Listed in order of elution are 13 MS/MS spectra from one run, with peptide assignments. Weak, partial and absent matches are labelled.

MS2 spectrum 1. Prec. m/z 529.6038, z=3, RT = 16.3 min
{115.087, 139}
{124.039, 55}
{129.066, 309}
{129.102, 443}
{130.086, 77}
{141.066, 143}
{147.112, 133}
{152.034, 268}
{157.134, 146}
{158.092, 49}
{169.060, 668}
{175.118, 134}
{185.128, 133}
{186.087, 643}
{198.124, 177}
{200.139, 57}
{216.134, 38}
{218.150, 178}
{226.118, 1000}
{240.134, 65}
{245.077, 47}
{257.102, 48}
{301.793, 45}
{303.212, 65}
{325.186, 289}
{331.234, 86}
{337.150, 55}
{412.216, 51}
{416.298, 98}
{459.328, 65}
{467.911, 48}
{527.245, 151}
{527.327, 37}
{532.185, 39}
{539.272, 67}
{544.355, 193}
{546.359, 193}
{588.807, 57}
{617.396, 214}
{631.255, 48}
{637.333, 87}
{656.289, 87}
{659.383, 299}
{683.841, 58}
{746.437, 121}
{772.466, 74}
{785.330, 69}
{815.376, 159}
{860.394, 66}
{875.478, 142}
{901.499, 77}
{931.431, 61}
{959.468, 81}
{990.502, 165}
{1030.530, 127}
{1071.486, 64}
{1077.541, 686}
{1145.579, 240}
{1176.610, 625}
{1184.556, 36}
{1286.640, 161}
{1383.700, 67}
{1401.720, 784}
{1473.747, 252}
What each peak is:
y1-H2O+	129.102
y1-NH3+	130.086
y1+	147.112
internal-IA-CO	157.134
a2+	158.092
b2-NH3+	169.060
internal-IA	185.128
b2+	186.087
internal-QP-CO	198.124
y2-H2O+	200.139
internal-SK	216.134
y2+	218.150
internal-QP	226.118
internal-DE	245.077
internal-PQV	325.186
y3+	331.234
internal-PQVS	412.216
y4+	459.328
y13+++	467.911
internal-PQVSD	527.245
y10++	539.272
y5+	546.359
y11++	588.807
y6+	617.396
internal-PQVSDE	656.289
y7+	746.437
y8+	875.478
y9+	990.502
y10+	1077.541
y11+	1176.610
y13-H2O+	1383.700
y13+	1401.720
Assignment: GQPQVSDEEASKIAK
Estimated confidence: confident, 99%
Calculated mass: 1585.7948 Da
Backbone bonds with an ion: 12 of 14
Protein: Oxysterol-binding protein (SMACR_04218, A0A8S8ZQZ7)
Position in protein: 400-414
Order not fixed by the main ion series: G1-Q2, P3-Q4

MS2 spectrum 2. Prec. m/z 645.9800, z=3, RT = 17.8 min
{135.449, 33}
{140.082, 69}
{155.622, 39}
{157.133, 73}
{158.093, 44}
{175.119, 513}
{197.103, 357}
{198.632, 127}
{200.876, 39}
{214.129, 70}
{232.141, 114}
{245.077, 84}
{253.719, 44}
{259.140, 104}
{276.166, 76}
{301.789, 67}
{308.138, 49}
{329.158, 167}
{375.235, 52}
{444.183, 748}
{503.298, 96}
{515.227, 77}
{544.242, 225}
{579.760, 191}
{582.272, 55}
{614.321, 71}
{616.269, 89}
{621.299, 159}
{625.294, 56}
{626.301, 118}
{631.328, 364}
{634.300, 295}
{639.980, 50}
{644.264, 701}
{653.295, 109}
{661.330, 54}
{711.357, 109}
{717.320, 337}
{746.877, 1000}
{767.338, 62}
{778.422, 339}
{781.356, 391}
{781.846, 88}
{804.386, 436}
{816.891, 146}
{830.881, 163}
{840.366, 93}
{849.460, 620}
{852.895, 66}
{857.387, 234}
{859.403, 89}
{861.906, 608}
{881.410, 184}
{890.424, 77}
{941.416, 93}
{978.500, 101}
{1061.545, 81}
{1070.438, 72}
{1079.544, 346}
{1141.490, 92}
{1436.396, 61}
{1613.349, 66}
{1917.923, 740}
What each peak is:
y1-NH3+	158.093
y1+	175.119
b2-NH3+	197.103
b2+	214.129
y2-NH3+	259.140
y2+	276.166
b3+	329.158
y3+	375.235
b4+	444.183
y4+	503.298
b5+	515.227
b10++	544.242
b11++	579.760
y5-NH3+	614.321
a6+	616.269
precursor-H2O+++	639.980
b6+	644.264
b12++	653.295
y12++	711.357
b13++	717.320
y13++	746.877
y6+	778.422
b14++	781.356
y14++	804.386
b15++	830.881
b8-NH3+	840.366
y7+	849.460
y15-H2O++	852.895
b8+	857.387
y15++	861.906
b16++	881.410
b9-NH3+	941.416
y8+	978.500
y9-H2O+	1061.545
b10-NH3+	1070.438
y9+	1079.544
b11-NH3+	1141.490
Assignment: GRDDAEGRTEAFQQVTR
Estimated confidence: confident, 99%
Calculated mass: 1934.9195 Da
Backbone bonds with an ion: 14 of 16
Protein: Glycogen debranching enzyme (SMACR_01428, A0A8S8ZXT7)
Position in protein: 1486-1502
Order not fixed by the main ion series: G1-R2, G7-R8

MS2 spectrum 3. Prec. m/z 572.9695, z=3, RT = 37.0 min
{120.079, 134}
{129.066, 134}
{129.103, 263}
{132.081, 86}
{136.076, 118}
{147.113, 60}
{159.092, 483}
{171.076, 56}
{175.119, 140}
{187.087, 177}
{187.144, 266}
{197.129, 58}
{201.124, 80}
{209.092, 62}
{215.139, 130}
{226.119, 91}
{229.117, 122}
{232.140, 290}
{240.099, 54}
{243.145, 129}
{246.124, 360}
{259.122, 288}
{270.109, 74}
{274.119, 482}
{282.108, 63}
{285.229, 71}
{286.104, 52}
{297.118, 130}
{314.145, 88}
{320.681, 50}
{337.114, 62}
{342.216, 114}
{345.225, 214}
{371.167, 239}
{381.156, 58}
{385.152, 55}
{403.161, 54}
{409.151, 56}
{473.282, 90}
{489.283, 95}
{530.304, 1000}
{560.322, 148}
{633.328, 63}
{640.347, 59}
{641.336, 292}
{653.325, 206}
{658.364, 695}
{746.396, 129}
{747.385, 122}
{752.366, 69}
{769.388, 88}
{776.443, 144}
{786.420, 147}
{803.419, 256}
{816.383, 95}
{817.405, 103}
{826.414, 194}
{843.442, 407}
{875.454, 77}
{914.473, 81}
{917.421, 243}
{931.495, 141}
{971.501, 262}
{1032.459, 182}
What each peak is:
immonium F	120.079
internal-GA	129.066
immonium W	159.092
y1+	175.119
b2-NH3+	226.119
y2+	232.140
b2+	243.145
internal-GQQ	314.145
b3+	342.216
y3+	345.225
internal-GQQG	371.167
y4+	473.282
b4+	489.283
y5+	530.304
b5+	560.322
y6-NH3+	641.336
y6+	658.364
b6+	746.396
y7-NH3+	769.388
y7+	786.420
b7+	803.419
y8-NH3+	826.414
y8+	843.442
y9+	914.473
y10+	971.501
Assignment: NKVFAWGAGQQGQLGR
Estimated confidence: confident, 99%
Calculated mass: 1715.8856 Da
Backbone bonds with an ion: 14 of 15
Protein: RCC1-like domain-containing protein (SMACR_00722, A0A8S9A1E7)
Position in protein: 385-400
Order not fixed by the main ion series: N1-K2

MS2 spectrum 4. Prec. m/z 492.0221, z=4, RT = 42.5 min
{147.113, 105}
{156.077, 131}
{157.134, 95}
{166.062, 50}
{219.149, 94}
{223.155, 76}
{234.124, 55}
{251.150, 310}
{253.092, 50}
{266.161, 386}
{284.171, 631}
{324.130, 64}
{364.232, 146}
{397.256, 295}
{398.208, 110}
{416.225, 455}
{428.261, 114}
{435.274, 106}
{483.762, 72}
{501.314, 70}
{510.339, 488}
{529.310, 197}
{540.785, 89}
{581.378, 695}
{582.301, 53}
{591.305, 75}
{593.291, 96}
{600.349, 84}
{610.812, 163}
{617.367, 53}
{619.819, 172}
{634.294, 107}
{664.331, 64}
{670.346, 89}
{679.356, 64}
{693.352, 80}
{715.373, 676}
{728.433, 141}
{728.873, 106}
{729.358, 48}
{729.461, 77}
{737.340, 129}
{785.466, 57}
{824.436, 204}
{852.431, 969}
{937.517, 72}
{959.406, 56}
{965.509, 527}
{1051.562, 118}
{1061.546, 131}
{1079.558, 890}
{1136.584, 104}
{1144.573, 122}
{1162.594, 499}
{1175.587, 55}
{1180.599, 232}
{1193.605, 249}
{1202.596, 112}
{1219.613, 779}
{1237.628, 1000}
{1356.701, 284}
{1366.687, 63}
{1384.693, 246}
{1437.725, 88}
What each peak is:
y1+	147.113
internal-HL-CO	223.155
internal-HL	251.150
internal-DH	253.092
y2-H2O+	266.161
y2+	284.171
internal-ADH	324.130
internal-LIH	364.232
y3+	397.256
b4+	416.225
internal-ALIH	435.274
a5+	501.314
y4+	510.339
b5+	529.310
y5+	581.378
b6+	600.349
b7+	715.373
y7+	785.466
a8+	824.436
b8+	852.431
a9+	937.517
b9+	965.509
a10+	1051.562
b10-H2O+	1061.546
b10+	1079.558
b11-H2O+	1162.594
b11+	1180.599
b12-H2O+	1219.613
b12+	1237.628
a13+	1356.701
b13-H2O+	1366.687
b13+	1384.693
b14-H2O+	1437.725
Assignment: RATSIADHLNTGFALIHK
Estimated confidence: confident, 99%
Calculated mass: 1964.0592 Da
Backbone bonds with an ion: 14 of 17
Protein: ribose-phosphate diphosphokinase (SMACR_00772, A0A8S8ZZX8)
Position in protein: 181-198
Order not fixed by the main ion series: R1-S4

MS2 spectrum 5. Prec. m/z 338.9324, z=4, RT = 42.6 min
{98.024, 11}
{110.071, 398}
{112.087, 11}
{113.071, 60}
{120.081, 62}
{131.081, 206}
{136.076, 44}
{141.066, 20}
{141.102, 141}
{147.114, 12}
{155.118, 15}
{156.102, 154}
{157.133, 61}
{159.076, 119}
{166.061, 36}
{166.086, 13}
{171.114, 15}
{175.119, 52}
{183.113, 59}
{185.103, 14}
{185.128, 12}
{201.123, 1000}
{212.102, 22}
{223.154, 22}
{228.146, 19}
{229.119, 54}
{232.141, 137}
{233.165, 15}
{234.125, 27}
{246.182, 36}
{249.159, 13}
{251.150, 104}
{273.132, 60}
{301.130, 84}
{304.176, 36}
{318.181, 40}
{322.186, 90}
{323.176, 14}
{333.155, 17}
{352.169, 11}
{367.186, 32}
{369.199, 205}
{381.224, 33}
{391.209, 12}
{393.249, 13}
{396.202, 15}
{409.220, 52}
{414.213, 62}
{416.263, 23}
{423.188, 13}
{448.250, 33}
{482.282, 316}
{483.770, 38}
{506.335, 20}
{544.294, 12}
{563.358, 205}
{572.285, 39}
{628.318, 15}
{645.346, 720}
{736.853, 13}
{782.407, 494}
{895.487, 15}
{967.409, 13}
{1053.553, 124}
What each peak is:
immonium H	110.071
immonium R-NH3	112.087
internal-AS-CO	131.081
immonium Y	136.076
internal-AS-H2O	141.066
internal-IA-CO	157.133
internal-AS	159.076
y1+	175.119
y3++	185.103
internal-IA	185.128
a2+	201.123
internal-LH-CO	223.154
b2+	229.119
y2+	232.141
internal-LH	251.150
internal-HY-CO	273.132
internal-HY	301.130
internal-ALH	322.186
y5++	323.176
y3-NH3+	352.169
y3+	369.199
internal-SALH	409.220
internal-LHY	414.213
y7++	448.250
y4+	482.282
y8++	483.770
y5-NH3+	628.318
y5+	645.346
y6+	782.407
y7+	895.487
y9+	1053.553
Assignment: DIASALHYIHGR
Estimated confidence: confident, 99%
Calculated mass: 1351.6997 Da
Backbone bonds with an ion: 10 of 11
Protein: Protein kinase domain-containing protein (SMACR_00538, A0A8S8ZXC2)
Position in protein: 436-447
Order not fixed by the main ion series: D1-I2

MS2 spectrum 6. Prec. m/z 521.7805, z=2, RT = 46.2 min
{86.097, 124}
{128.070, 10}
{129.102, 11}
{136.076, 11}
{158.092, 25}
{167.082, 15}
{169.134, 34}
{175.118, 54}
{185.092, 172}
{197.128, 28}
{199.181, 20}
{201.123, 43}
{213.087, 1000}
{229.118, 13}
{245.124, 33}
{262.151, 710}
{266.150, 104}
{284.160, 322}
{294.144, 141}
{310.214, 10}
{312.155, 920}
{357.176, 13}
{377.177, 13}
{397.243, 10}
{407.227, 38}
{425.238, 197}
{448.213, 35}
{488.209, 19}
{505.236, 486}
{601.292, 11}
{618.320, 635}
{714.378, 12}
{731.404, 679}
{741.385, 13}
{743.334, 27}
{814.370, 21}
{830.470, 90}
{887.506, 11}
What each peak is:
immonium L/I	86.097
y1-NH3+	158.092
internal-PV-CO	169.134
y1+	175.118
a2+	185.092
internal-PV	197.128
internal-TV	201.123
b2+	213.087
a3+	284.160
b3-H2O+	294.144
internal-PVI	310.214
b3+	312.155
a4+	397.243
b4-H2O+	407.227
b4+	425.238
y6-NH3+	601.292
y6+	618.320
y7-NH3+	714.378
y7+	731.404
y8+	830.470
Assignment: DPVIETVGGR
Estimated confidence: leaning, 75%

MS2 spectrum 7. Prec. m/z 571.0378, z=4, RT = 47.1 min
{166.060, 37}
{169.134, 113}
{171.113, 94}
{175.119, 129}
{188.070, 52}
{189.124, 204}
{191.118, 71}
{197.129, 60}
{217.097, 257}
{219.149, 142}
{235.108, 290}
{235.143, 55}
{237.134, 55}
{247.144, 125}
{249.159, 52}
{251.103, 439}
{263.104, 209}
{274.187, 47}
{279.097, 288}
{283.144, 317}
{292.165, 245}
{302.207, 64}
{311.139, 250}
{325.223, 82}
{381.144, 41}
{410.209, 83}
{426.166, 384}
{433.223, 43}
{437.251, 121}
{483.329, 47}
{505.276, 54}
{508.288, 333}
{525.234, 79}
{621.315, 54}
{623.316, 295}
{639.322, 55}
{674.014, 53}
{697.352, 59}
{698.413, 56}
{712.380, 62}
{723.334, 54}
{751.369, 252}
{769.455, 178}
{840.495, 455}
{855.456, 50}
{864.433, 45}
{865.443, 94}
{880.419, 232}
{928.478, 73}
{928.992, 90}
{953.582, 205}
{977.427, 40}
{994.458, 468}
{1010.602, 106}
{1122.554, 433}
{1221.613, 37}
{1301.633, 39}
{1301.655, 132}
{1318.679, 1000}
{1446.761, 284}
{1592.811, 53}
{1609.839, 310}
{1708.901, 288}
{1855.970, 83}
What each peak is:
internal-PV-CO	169.134
y1+	175.119
internal-PV	197.129
internal-FV-CO	219.149
a2+	235.108
internal-FV	247.144
internal-DY-CO	251.103
b2+	263.104
y2+	274.187
internal-DY	279.097
internal-YF-CO	283.144
internal-YK	292.165
internal-YF	311.139
internal-KPV	325.223
internal-YFV	410.209
b3+	426.166
y3+	437.251
y4+	508.288
internal-DYFV	525.234
y5+	623.316
y6+	751.369
y7+	880.419
y15++	928.478
y8-NH3+	977.427
y8+	994.458
y9+	1122.554
y10+	1221.613
y11-NH3+	1301.655
y11+	1318.679
y12+	1446.761
y13-NH3+	1592.811
y13+	1609.839
y14+	1708.901
y15+	1855.970
Assignment: FDYFVYKPVKNEQDAYVR
Estimated confidence: confident, 99%
Calculated mass: 2280.1215 Da
Backbone bonds with an ion: 16 of 17
Protein: Beta-xylosidase C-terminal Concanavalin A-like domain-containing protein (SMACR_07274, A0A8S8ZNQ9)
Position in protein: 523-540
Order not fixed by the main ion series: F1-D2
Likely interfering peptide: KLVAASQAALGL, 2+, precursor 571.35. Ions: y2+ 189.124, y3+ 302.207, b5+ 483.329, b8+ 769.455, b9+ 840.495, b10+ 953.582, b11+ 1010.602

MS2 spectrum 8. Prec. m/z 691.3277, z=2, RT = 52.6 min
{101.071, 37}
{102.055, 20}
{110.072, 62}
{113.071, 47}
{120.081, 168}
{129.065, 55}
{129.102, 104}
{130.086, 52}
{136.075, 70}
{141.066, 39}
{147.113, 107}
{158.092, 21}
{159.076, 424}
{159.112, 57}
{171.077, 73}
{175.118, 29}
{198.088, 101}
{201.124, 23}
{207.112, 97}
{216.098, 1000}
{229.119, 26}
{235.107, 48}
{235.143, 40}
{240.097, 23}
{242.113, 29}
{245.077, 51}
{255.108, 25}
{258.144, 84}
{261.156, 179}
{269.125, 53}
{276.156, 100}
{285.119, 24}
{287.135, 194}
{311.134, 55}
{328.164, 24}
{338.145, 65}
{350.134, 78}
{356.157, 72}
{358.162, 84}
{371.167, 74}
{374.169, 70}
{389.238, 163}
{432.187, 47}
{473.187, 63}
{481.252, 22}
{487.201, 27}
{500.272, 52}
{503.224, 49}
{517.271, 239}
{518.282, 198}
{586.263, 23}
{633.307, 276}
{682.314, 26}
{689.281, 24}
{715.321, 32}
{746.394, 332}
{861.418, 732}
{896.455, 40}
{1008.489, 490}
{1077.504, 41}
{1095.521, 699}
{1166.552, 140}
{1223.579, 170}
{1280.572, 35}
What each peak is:
internal-GA-CO	101.071
immonium E	102.055
immonium F	120.081
internal-GA	129.065
y1-H2O+	129.102
y1-NH3+	130.086
b2-H2O+	141.066
y1+	147.113
b2+	159.076
b3-H2O+	198.088
internal-DI-CO	201.124
internal-SF-CO	207.112
b3+	216.098
internal-DI	229.119
internal-SF	235.107
internal-DE	245.077
y2-H2O+	258.144
b4-H2O+	269.125
y2+	276.156
b4+	287.135
internal-SFD	350.134
b5-H2O+	356.157
internal-IDE	358.162
b5+	374.169
y3+	389.238
internal-DIDE	473.187
internal-DELE	487.201
y4-H2O+	500.272
b6-H2O+	503.224
y4+	518.282
y5+	633.307
precursor-H2O++	682.314
y6+	746.394
y7+	861.418
y8+	1008.489
y9-H2O+	1077.504
y9+	1095.521
y10+	1166.552
y11+	1223.579
Assignment: TGGASFDIDELEK
Estimated confidence: confident, 99%
Calculated mass: 1380.6409 Da
Backbone bonds with an ion: 11 of 12
Protein: tRNA-dihydrouridine(16/17) synthase [NAD(P)(+)] (SMACR_00151, A0A8S8ZJ44)
Position in protein: 490-502
Order not fixed by the main ion series: T1-G2

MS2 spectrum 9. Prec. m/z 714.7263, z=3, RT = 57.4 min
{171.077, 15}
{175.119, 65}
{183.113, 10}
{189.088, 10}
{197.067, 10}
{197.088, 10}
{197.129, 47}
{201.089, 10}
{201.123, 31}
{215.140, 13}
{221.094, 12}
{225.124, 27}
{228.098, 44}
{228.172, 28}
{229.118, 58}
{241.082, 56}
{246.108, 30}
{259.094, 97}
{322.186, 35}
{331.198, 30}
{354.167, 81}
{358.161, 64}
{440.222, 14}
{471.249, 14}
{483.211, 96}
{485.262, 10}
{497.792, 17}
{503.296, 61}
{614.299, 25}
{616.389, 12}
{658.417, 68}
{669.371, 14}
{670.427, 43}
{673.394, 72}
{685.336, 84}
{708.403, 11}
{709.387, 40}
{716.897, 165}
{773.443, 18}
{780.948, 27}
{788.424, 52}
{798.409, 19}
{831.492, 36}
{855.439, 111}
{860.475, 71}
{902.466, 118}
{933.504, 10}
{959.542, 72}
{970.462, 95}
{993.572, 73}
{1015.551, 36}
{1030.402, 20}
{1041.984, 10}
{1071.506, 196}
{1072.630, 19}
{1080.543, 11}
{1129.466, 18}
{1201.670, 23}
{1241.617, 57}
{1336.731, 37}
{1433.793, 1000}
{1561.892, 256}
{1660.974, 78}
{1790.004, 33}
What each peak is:
y1+	175.119
a2+	197.129
b2+	225.124
b3+	354.167
b4+	483.211
y6+	670.427
y13++	716.897
y14++	780.948
y9+	993.572
Assignment: (pyro)-QLEEVKPGERPPEPTALLR
Estimated confidence: fairly confident, 90%
Calculated mass: 2141.1481 Da
Backbone bonds with an ion: 8 of 18
Protein: Uncharacterized protein (SMACR_04240, A0A8S8ZTE5)
Position in protein: 304-322
Order not fixed by the main ion series: Q1-L2, P7-R10, P11-E13, P14-L18
Likely interfering peptide: VEEIVSDPTLSLK, 2+, precursor 715.39. Ions: b2+ 229.118, b3+ 358.161, b4+ 471.249, y6+ 658.417, y7+ 773.443, y8+ 860.475, y9+ 959.542, y10+ 1072.630, y11+ 1201.670

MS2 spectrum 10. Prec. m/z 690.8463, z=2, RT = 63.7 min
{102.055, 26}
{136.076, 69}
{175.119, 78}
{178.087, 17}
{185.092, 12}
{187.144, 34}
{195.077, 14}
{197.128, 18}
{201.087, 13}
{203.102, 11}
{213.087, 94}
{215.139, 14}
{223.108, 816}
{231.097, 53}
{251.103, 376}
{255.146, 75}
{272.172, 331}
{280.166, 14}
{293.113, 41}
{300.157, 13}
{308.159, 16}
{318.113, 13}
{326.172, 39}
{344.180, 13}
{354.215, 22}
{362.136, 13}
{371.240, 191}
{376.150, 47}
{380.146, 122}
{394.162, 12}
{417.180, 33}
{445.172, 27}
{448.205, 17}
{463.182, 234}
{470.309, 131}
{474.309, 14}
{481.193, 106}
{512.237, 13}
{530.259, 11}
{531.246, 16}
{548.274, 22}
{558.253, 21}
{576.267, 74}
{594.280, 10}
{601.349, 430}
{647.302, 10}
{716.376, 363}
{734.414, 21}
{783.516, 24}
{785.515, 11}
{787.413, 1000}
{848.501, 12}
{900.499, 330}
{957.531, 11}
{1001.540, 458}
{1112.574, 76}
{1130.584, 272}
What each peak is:
immonium E	102.055
immonium Y	136.076
y1+	175.119
internal-TI-CO	187.144
internal-VP	197.128
internal-ET-CO	203.102
internal-ET-H2O	213.087
internal-TI	215.139
a2+	223.108
internal-ET	231.097
b2+	251.103
y2-NH3+	255.146
y2+	272.172
internal-YE	293.113
internal-IAD	300.157
internal-ADM	318.113
internal-ETI-H2O	326.172
internal-ETI	344.180
y3-NH3+	354.215
b3-H2O+	362.136
y3+	371.240
internal-YET-H2O	376.150
b3+	380.146
internal-YET	394.162
internal-ADMV	417.180
b4-H2O+	463.182
y4+	470.309
b4+	481.193
b5-H2O+	576.267
b5+	594.280
y5+	601.349
b6-H2O+	647.302
y6+	716.376
y7+	787.413
y8+	900.499
y9+	1001.540
y10-H2O+	1112.574
y10+	1130.584
Assignment: SYETIADMVVPR
Estimated confidence: confident, 99%
Calculated mass: 1379.6755 Da
Backbone bonds with an ion: 10 of 11
Protein: V-type proton ATPase subunit C (SMACR_08457, A0A8S8ZI23)
Position in protein: 201-212
Order not fixed by the main ion series: S1-Y2

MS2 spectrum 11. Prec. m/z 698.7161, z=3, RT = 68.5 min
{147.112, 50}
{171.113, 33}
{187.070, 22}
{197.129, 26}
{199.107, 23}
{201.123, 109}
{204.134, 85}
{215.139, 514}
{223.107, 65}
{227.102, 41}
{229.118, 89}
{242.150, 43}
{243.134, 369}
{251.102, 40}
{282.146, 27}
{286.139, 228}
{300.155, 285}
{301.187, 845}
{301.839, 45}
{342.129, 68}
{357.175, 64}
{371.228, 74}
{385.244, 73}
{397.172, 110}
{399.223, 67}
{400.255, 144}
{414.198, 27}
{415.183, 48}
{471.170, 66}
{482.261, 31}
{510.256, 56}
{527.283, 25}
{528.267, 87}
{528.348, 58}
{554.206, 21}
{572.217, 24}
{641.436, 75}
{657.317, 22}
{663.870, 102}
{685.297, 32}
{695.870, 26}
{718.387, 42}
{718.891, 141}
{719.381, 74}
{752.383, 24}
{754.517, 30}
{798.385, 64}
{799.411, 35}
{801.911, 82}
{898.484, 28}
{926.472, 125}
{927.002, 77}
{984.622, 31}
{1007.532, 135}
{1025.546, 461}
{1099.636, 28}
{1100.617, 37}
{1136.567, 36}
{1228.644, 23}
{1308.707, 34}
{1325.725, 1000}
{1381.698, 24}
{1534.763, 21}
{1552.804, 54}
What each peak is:
y1+	147.112
internal-GL	171.113
internal-EG	187.070
internal-VP	197.129
internal-PE-CO	199.107
internal-LD-CO	201.123
y2+	204.134
a2+	215.139
internal-PE	227.102
internal-LD	229.118
internal-LQ	242.150
b2+	243.134
b3-H2O+	282.146
internal-GLD	286.139
b3+	300.155
y3+	301.187
internal-PED	342.129
internal-DLQ	357.175
internal-GLDL	399.223
y4+	400.255
internal-EGLD	415.183
internal-PEDE	471.170
b5-H2O+	510.256
b5+	528.267
y5+	528.348
internal-PEDET	572.217
y6+	641.436
y13-H2O++	718.387
y13-NH3++	718.891
b7-NH3+	752.383
y7+	754.517
y10+	1099.636
y12-NH3+	1308.707
y12+	1325.725
Assignment: LEGLDLQPEDETLLKVPGK
Estimated confidence: confident, 98%
Calculated mass: 2093.1256 Da
Backbone bonds with an ion: 12 of 18
Protein: Uncharacterized protein (SMACR_07351, A0A8S8ZNR5)
Position in protein: 178-196
Order not fixed by the main ion series: L1-E2, L4-D5, L6-Q7, P8-E9, D10-T12

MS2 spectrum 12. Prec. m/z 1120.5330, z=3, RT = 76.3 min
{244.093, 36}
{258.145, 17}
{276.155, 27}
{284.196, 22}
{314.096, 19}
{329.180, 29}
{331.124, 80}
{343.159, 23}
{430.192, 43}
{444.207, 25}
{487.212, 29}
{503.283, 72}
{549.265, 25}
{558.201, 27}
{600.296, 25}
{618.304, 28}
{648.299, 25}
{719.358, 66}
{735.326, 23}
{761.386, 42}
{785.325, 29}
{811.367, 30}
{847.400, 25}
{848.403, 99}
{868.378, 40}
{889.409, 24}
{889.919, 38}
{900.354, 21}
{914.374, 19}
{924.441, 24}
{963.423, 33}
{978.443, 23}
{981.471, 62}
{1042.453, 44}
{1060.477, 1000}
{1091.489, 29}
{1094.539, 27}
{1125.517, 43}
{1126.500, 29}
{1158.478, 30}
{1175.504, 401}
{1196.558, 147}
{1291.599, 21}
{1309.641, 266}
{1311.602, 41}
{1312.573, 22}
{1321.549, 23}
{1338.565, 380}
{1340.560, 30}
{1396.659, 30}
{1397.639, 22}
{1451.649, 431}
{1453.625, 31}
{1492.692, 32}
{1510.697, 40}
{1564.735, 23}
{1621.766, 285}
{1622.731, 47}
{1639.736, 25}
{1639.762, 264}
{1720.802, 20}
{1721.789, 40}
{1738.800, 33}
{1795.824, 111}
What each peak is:
internal-NE	244.093
y2-H2O+	258.145
y2+	276.155
internal-GIL	284.196
b3+	329.180
internal-SNE	331.124
internal-NEV	343.159
internal-GEKD	430.192
internal-ISNE	444.207
y4+	503.283
b5+	549.265
internal-PDETD	558.201
y5-H2O+	600.296
y5+	618.304
y6+	719.358
b7+	735.326
b15-H2O++	811.367
y7+	848.403
b17-H2O++	889.409
b17-NH3++	889.919
y8+	963.423
b9+	978.443
y9-H2O+	1042.453
y9+	1060.477
b10+	1125.517
y10-NH3+	1158.478
y10+	1175.504
b11+	1196.558
b12+	1309.641
y11-NH3+	1321.549
y11+	1338.565
b13+	1396.659
y25-NH3++	1397.639
y12+	1451.649
b14-H2O+	1492.692
b14+	1510.697
y13+	1564.735
y14+	1621.766
b15-NH3+	1622.731
b15+	1639.762
y15+	1720.802
b16-NH3+	1721.789
b16+	1738.800
b17+	1795.824
Assignment: TNLGYGEKDFAISNEVGILYDPDETDNLEK
Estimated confidence: confident, 99%
Calculated mass: 3358.5729 Da
Backbone bonds with an ion: 22 of 29
Protein: Ubiquitin-activating enzyme E1-like (SMACR_07257, A0A8S8ZMW9)
Position in protein: 488-517
Order not fixed by the main ion series: T1-L3, G4-Y5, G6-E7, K8-D9, N27-L28, E29-K30

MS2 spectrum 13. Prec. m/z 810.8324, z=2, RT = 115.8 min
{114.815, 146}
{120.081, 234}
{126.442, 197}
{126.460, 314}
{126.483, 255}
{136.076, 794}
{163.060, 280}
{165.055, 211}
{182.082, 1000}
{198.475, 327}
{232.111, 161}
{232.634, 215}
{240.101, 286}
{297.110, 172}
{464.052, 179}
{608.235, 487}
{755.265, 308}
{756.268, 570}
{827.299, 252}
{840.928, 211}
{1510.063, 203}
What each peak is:
immonium F	120.081
immonium Y	136.076
y1+	182.082
y2+	297.110
b5+	608.235
b6+	755.265
Assignment: (pyro)-QFEGYM(ox)AAIEQGDY
Estimated confidence: fairly confident, 90%
Calculated mass: 1619.6450 Da
Backbone bonds with an ion: 4 of 13
Protein: Uncharacterized protein (SMACR_02584, A0A8S8ZY91)
Position in protein: 233-246
Order not fixed by the main ion series: Q1-Y5, A7-G12

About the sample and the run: The sample originates from Sordaria macrospora. The sample: strain: R19027 (wild type); genotype: wild type; genome: PRJNA391581; material: mycelium; time: 7 days; medium: BMM liquid medium; method: trypsin digestion, pH 8. The proteins had been digested by trypsin.